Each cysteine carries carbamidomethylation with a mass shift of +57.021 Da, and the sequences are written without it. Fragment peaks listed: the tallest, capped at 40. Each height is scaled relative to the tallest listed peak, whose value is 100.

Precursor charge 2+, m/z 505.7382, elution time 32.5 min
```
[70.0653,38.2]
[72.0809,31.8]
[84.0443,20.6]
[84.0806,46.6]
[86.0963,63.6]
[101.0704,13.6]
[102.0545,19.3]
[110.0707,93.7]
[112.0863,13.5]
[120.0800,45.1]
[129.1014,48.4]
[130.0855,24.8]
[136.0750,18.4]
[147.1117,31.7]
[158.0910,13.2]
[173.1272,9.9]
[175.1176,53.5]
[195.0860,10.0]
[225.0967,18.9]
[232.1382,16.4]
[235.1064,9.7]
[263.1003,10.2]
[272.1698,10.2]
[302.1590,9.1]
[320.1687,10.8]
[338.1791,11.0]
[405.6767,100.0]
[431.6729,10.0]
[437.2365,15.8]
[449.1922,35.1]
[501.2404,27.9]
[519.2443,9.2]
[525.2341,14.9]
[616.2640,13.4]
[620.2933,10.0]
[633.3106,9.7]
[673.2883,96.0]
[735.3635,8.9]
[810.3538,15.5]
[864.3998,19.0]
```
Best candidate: LSHGDYYR, firm, 99%
Modified residues: none | Chemical formula: C45H63N13O14 | Theoretical neutral mass: 1009.4617 Da | Error: +0.1 ppm | Intensity explained: 56% | Cleavages seen: 7 of 7 | Neutral mass: 1009.462 Da
Peak assignments: 175.1176 y1, 501.2404 y3, 616.2640 y4, 810.3538 y6, 405.6767 y6(2+), 449.1922 y7(2+), 338.1791 b3, 673.2883 b6, 158.0910 y1-NH3, 320.1687 b3-H2O, 173.1272 a2, 195.0860 internal HG, 225.0967 internal SH, 86.0963 imm L/I, 110.0707 imm H, 112.0863 imm R-NH3, 136.0750 imm Y

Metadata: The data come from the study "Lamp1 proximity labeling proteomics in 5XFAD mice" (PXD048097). Sample: Mus musculus. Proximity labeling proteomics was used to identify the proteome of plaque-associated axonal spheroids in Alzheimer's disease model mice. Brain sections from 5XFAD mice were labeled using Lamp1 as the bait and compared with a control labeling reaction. The sample: treatment: proximity labeling with Lamp1 bait. Digest: trypsin. The spectra come from Q Exactive, and fragmentation was by HCD.